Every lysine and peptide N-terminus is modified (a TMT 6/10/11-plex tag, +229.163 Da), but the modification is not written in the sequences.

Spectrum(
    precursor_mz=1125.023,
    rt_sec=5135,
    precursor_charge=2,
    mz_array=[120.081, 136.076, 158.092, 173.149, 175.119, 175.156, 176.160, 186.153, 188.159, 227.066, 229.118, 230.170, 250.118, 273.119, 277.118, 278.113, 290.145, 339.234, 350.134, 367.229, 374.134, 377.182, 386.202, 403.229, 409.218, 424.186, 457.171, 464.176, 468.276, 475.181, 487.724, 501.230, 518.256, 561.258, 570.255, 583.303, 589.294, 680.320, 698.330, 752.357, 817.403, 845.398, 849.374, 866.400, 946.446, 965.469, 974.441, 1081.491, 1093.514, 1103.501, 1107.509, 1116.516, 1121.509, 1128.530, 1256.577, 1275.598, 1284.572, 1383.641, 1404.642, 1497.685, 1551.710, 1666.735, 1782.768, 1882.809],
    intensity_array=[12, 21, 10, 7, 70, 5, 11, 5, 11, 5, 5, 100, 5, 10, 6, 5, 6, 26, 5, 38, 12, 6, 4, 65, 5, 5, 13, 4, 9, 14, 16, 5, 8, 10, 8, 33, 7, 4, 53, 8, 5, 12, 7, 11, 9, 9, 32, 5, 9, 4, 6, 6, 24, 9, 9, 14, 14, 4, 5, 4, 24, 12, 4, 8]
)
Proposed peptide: HTDDFEFYVNYADLDR [almost certain, 99%]
Mods: only the fixed ones | Molecular formula: C99[13C]4H142N23[15N]O33 | Monoisotopic mass: 2248.0276 Da | Matched intensity: 85% | Bond coverage: 15 of 15 | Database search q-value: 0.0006 | Taxon: Drosophila melanogaster | Measured neutral mass: 2248.031 Da | Order taken from the database: none
Annotation:
  175.119 y1
  290.145 y2
  403.229 y3
  518.256 y4
  589.294 y5
  752.357 y6
  866.400 y7
  965.469 y8
  1128.530 y9
  1275.598 y10
  1404.642 y11
  1551.710 y12
  1666.735 y13
  1882.809 y15
  367.229 b1
  468.276 b2
  583.303 b3
  698.330 b4
  845.398 b5
  974.441 b6
  1121.509 b7
  1284.572 b8
  1383.641 b9
  1497.685 b10
  158.092 y1-NH3
  273.119 y2-NH3
  386.202 y3-NH3
  501.230 y4-NH3
  849.374 y7-NH3
  680.320 b4-H2O
  1103.501 b7-H2O
  339.234 a1
  817.403 a5
  946.446 a6
  1093.514 a7
  1256.577 a8
  1116.516 precursor-NH3++
  229.118 DL internal
  250.118 NY-CO internal
  277.118 FE internal
  278.113 NY internal
  350.134 YAD internal
  377.182 YVN internal
  424.186 FEF internal
  464.176 NYAD internal
  120.081 imm F
  136.076 imm Y
  230.170 tag ion

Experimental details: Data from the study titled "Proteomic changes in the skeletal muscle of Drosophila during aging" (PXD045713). Sample source (organism): Drosophila melanogaster. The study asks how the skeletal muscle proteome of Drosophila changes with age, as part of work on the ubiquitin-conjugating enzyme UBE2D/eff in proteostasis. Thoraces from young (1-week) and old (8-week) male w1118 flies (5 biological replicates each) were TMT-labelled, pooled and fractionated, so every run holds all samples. The sample: run type: fraction series; strain: w1118; material: thorax (skeletal muscle), male; mixed conditions: age 1 week and 8 weeks; fraction: 7. The digesting enzyme was trypsin. Spectra were recorded on Orbitrap Fusion using HCD fragmentation.